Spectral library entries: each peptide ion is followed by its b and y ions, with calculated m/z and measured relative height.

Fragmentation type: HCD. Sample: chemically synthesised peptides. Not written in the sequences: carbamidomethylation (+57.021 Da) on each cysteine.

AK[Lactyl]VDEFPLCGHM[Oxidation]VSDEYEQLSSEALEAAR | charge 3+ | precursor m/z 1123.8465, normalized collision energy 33
mass=175.119;height=29 [y1],
mass=272.160;height=100 [b2],
mass=317.193;height=14 [y3],
mass=371.229;height=17 [b3],
mass=615.298;height=15 [b5],
mass=630.357;height=22 [y6],
mass=846.432;height=18 [y8],
mass=933.464;height=98 [y9],
mass=1046.548;height=38 [y10],
mass=1303.649;height=24 [y12]

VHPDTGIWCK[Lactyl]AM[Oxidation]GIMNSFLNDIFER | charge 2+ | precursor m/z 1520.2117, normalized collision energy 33
mass=175.119;height=92 [y1],
mass=237.135;height=30 [b2],
mass=451.230;height=28 [y3],
mass=564.314;height=100 [y4],
mass=793.384;height=35 [y6]

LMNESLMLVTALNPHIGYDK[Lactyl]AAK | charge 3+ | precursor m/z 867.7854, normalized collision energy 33
mass=147.113;height=16 [y1],
mass=218.150;height=9 [y2],
mass=245.132;height=36 [b2],
mass=289.187;height=6 [y3],
mass=359.175;height=13 [b3],
mass=489.303;height=15 [y4],
mass=537.783;height=12 [y9 2+],
mass=575.249;height=13 [b5],
mass=586.309;height=15 [y10 2+],
mass=643.330;height=6 [y11 2+],
mass=688.333;height=9 [b6],
mass=735.391;height=5 [y13 2+],
mass=767.393;height=6 [y6],
mass=785.915;height=17 [y14 2+],
mass=824.415;height=47 [y7],
mass=835.449;height=16 [y15 2+],
mass=891.991;height=9 [y16 2+],
mass=937.499;height=31 [y8],
mass=957.511;height=8 [y17 2+],
mass=1014.053;height=4 [y18 2+],
mass=1057.569;height=6 [y19 2+],
mass=1074.558;height=23 [y9],
mass=1171.611;height=100 [y10],
mass=1285.654;height=25 [y11],
mass=1398.738;height=20 [y12],
mass=1469.775;height=14 [y13],
mass=1570.822;height=17 [y14],
mass=1669.891;height=5 [y15]

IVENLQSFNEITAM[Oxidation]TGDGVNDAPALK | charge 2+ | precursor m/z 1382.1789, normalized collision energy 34
mass=213.160;height=16 [b2],
mass=260.197;height=30 [y2],
mass=428.287;height=100 [y4],
mass=456.245;height=41 [b4],
mass=499.324;height=27 [y5],
mass=569.329;height=20 [b5],
mass=728.394;height=26 [y7],
mass=884.484;height=40 [y9],
mass=1056.532;height=33 [y11]

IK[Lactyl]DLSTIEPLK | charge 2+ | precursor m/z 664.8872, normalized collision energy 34
mass=147.113;height=22 [y1],
mass=260.197;height=11 [y2],
mass=314.207;height=36 [b2],
mass=357.250;height=100 [y3],
mass=429.234;height=57 [b3],
mass=486.292;height=13 [y4],
mass=542.318;height=3 [b4],
mass=599.376;height=6 [y5],
mass=608.345;height=5 [y10 2+],
mass=700.424;height=13 [y6],
mass=787.456;height=41 [y7],
mass=900.540;height=26 [y8],
mass=972.525;height=2 [b8],
mass=1015.567;height=84 [y9],
mass=1215.683;height=15 [y10]

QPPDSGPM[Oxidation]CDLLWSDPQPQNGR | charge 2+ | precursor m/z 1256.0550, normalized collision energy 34
mass=175.119;height=6 [y1],
mass=226.119;height=3 [b2],
mass=232.140;height=6 [y2],
mass=346.183;height=3 [y3],
mass=571.295;height=30 [y5],
mass=796.406;height=100 [y7],
mass=911.433;height=4 [y8],
mass=998.465;height=14 [y9],
mass=1184.544;height=17 [y10],
mass=1297.628;height=8 [y11],
mass=1410.712;height=4 [y12],
mass=1525.739;height=3 [y13]

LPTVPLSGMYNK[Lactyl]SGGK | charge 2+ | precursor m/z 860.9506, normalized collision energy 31
mass=147.113;height=100 [y1],
mass=204.134;height=6 [y2],
mass=211.144;height=36 [b2],
mass=261.156;height=26 [y3],
mass=312.192;height=69 [b3],
mass=348.188;height=23 [y4],
mass=411.260;height=32 [b4],
mass=550.756;height=1 [y10 2+],
mass=621.397;height=4 [b6],
mass=655.824;height=11 [y12 2+],
mass=662.347;height=20 [y6],
mass=705.358;height=10 [y13 2+],
mass=708.429;height=1 [b7],
mass=759.387;height=3 [b14 2+],
mass=787.898;height=5 [b15 2+],
mass=804.409;height=4 [y15 2+],
mass=825.410;height=27 [y7],
mass=896.491;height=1 [b9],
mass=1013.472;height=11 [y9],
mass=1059.554;height=1 [b10],
mass=1100.504;height=26 [y10],
mass=1213.588;height=10 [y11],
mass=1310.641;height=70 [y12],
mass=1409.709;height=1 [y13],
mass=1510.757;height=2 [y14],
mass=1574.788;height=4 [b15]

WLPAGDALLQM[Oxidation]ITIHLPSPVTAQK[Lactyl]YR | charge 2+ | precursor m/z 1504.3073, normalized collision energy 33
mass=175.119;height=12 [y1],
mass=1218.648;height=100 [y10],
mass=1331.732;height=24 [y11],
mass=1468.791;height=34 [y12],
mass=1581.875;height=14 [y13]

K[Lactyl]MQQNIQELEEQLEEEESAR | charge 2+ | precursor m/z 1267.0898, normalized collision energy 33
mass=175.119;height=65 [y1],
mass=246.156;height=21 [y2],
mass=332.164;height=81 [b2],
mass=333.188;height=50 [y3],
mass=460.222;height=99 [b3],
mass=462.231;height=52 [y4],
mass=588.281;height=34 [b4],
mass=591.273;height=52 [y5],
mass=702.324;height=53 [b5],
mass=720.316;height=71 [y6],
mass=815.408;height=37 [b6],
mass=849.358;height=80 [y7],
mass=962.443;height=59 [y8],
mass=1072.509;height=19 [b8],
mass=1090.501;height=39 [y9],
mass=1219.544;height=95 [y10],
mass=1348.586;height=95 [y11],
mass=1461.670;height=100 [y12],
mass=1590.713;height=67 [y13],
mass=1718.771;height=82 [y14]